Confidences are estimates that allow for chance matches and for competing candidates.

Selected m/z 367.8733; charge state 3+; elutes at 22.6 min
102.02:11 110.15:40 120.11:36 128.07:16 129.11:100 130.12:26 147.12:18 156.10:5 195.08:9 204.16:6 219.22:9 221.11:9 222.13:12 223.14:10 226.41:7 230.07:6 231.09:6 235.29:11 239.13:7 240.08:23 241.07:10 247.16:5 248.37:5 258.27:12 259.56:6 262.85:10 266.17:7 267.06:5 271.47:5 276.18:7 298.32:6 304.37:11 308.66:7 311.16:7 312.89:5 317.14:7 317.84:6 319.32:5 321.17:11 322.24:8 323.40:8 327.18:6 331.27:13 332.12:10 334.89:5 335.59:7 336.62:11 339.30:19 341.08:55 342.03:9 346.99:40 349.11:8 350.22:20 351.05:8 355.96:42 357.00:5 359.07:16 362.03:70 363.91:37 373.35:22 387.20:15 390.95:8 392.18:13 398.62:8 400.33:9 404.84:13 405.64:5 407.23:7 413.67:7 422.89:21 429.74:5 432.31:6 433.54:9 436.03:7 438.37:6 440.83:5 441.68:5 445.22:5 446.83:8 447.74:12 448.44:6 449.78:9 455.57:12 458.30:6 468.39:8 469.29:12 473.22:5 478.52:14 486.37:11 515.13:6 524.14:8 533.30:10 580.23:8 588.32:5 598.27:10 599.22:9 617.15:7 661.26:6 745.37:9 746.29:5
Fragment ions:
147.12,y1 +K
341.08,y2 +H[+57.0215]
469.29,y3 +K
598.27,y4 +E
745.37,y5 +F
373.35,y5(2+)
422.89,y6(2+) +V
258.27,b2 +EK
129.11,y1-18
240.08,b2-18
339.30,b3-18
102.02,a1
362.03,p-18(3+)
120.11,F immonium
746.29,y5 13C
Best hit: EKVFEKH[+57.0215]K
Confidence: 55%
Could also be: EKVFEK[+57.0215]HK (10%); EKVFEKHK[+57.0215] (10%); anything else (25%)

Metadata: Cleavage enzyme: trypsin. MS2 fragmentation method: HCD. Fragments were measured at unit resolution, so match them within 0.5 m/z.